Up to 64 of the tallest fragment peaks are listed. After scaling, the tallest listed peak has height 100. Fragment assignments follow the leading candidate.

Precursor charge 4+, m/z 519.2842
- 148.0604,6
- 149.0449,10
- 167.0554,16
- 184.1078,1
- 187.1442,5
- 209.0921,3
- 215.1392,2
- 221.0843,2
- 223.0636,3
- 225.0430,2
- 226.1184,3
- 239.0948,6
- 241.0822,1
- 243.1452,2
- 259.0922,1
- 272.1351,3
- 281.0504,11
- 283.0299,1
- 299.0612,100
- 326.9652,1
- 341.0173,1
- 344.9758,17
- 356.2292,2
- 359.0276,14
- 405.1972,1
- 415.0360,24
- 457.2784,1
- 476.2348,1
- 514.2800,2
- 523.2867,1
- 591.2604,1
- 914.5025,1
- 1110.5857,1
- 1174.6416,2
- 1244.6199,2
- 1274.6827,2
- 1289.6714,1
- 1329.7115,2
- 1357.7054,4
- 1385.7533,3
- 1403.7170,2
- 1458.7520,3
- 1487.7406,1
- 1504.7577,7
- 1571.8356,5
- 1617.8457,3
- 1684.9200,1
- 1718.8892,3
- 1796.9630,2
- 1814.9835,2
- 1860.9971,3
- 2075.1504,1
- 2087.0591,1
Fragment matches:
y1 +E	148.0604
y10	1174.6416
y11 +D	1289.6714
y12 +N	1403.7170
y13 +T	1504.7577
y14 +I	1617.8457
y15 +T	1718.8892
b2 +NK	243.1452
b3 +I	356.2292
b4 +T	457.2784
b16^2	914.5025
y13-NH3	1487.7406
b2-NH3	226.1184
Assignment: NKITITNDKGRLSKEEVE (leaning, 75%); NKITITNDKGRLSKEDIE (doubtful, 15%)
More than one peptide fits the precursor and some of the fragments.

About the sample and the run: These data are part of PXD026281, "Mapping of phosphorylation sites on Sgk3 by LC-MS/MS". Source organism: Homo sapiens. Digestion protease: Glu-C. Source instrument: Q Exactive. Peaks come from MaxQuant's processed lists, in which most multiply charged fragments are given as 1+.